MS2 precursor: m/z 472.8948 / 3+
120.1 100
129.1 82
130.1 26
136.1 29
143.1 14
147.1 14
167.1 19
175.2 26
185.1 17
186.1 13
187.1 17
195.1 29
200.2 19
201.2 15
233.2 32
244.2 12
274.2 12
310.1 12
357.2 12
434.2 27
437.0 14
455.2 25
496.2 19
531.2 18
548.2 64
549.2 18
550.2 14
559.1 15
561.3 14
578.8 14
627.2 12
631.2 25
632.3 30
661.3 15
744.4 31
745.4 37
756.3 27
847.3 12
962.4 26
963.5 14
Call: FIGHN(+0.98)GEINC(+57.02)VR (99%)
PTMs: deamidation on N5 and carbamidomethylation on C10 | Molecular formula: C60H93N19O19S | Calculated monoisotopic mass: 1415.6616 Da | Precursor error: +0.7 ppm | Cleavages seen: 9 of 11 | Order not shown by the fragments: F1-I2, G3-H4
Labelled peaks:
120.1 100 immonium F
129.1 82 unassigned
130.1 26 unassigned
136.1 29 unassigned
143.1 14 unassigned
147.1 14 unassigned
167.1 19 unassigned
175.2 26 y(1)
185.1 17 unassigned
186.1 13 unassigned
187.1 17 unassigned
195.1 29 unassigned
200.2 19 unassigned
201.2 15 unassigned
233.2 32 a(2)
244.2 12 unassigned
274.2 12 y(2)
310.1 12 unassigned
357.2 12 unassigned
434.2 27 y(3)
437.0 14 unassigned
455.2 25 b(4)
496.2 19 unassigned
531.2 18 y(4)-NH3
548.2 64 y(4)
549.2 18 y(4) 13C
550.2 14 unassigned
559.1 15 unassigned
561.3 14 unassigned
578.8 14 y(10)++
627.2 12 b(6)
631.2 25 unassigned
632.3 30 unassigned
661.3 15 y(5)
744.4 31 unassigned
745.4 37 unassigned
756.3 27 b(7)
847.3 12 y(7)
962.4 26 y(8)
963.5 14 y(8) 13C

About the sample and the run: organism=Plasmodium berghei anka. Sample details: strain: ANKA. Fragment m/z values are accurate only to about 0.5.